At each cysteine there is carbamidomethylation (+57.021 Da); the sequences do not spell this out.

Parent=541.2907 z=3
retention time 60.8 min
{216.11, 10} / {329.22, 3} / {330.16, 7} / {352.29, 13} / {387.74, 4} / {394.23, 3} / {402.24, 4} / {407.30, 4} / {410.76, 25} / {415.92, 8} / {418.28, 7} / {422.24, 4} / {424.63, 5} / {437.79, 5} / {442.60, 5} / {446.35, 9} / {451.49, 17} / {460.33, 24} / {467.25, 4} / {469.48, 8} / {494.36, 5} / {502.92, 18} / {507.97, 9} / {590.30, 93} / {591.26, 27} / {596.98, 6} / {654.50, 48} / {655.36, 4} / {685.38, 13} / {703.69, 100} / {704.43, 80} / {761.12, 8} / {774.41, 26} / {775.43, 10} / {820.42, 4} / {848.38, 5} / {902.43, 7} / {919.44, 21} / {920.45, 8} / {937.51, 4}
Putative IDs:
  TNVDRVYAIGDLSAK (confidence 0.99)
Mods: none
Molecular formula: C70H116N20O24
Error: +1.9 ppm
Bond coverage: 9 of 14
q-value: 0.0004
Observed mass: 1620.850 Da
Interpreted peaks: b2 = 216.11 | y7^2+ = 352.29 | y8^2+ = 387.74 | a4 = 402.24 | b7-18^2+ = 415.92 | y4 = 418.28 | b7^2+ = 424.63 | b8-18^2+ = 451.49 | b8^2+ or y9-18^2+ = 460.33 | y9^2+ = 469.48 | b9-18^2+ or y14^3+ = 507.97 | y6 = 590.30 | y6 13C = 591.26 | y11^2+ = 596.98 | y12^2+ = 654.50 | b6 = 685.38 | y13^2+ = 703.69 | y14^2+ = 761.12 | y8 = 774.41 | y8 13C = 775.43 | b7 = 848.38 | b8-17 = 902.43 | b8 = 919.44 | b8 13C = 920.45 | y9 = 937.51

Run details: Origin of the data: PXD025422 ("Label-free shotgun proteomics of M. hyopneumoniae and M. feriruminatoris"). Species listed for the study: Mesomycoplasma hyopneumoniae 232 and Mycoplasma feriruminatoris. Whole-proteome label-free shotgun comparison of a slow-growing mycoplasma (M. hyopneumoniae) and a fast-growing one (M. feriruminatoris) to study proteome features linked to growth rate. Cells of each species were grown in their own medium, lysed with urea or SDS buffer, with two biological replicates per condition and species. Conditions of this sample: strain: 232; material: cells; medium: Hayflick medium without glucose with 0.5% sodium pyruvate; time: 48 h growth. Digested with trypsin. Setup: LTQ Orbitrap Velos, CID. Low-resolution MS/MS; allow 0.5 m/z on fragment masses.